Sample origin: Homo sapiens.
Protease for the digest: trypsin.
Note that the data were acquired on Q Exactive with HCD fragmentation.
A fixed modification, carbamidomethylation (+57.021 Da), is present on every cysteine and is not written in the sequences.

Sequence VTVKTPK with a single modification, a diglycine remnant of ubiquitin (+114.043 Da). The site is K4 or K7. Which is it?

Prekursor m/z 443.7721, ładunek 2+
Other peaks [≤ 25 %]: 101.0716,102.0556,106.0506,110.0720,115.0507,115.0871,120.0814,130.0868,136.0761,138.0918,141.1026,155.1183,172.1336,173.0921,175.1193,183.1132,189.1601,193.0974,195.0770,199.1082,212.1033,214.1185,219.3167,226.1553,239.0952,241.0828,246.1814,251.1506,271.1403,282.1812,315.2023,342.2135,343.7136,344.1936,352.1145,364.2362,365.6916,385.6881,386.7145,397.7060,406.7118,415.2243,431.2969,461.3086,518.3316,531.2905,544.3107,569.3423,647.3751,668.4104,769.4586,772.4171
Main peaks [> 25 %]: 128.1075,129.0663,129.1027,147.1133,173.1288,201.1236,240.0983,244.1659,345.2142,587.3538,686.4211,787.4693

K4 carries the modification: VTVK[+114.0429]TPK. Judged by y1 at 147.1133, y2 at 244.1659 and y3 at 345.2142, the fit is to K4 and not to K7.

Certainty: 0.99
Annotation:
129.1027	y1-H2O
130.0868	y1-NH3
147.1133	y1
173.1288	a2
183.1132	b2-H2O
199.1082	internal TP
201.1236	b2
226.1553	y2-H2O
244.1659	y2
282.1812	b3-H2O
342.2135	internal VK[+114.0429]
343.7136	y5(2+)
344.1936	internal K[+114.0429]T
345.2142	y3
544.3107	internal TVK[+114.0429]T
569.3423	y4-H2O
587.3538	y4
668.4104	y5-H2O
686.4211	y5
769.4586	y6-H2O
787.4693	y6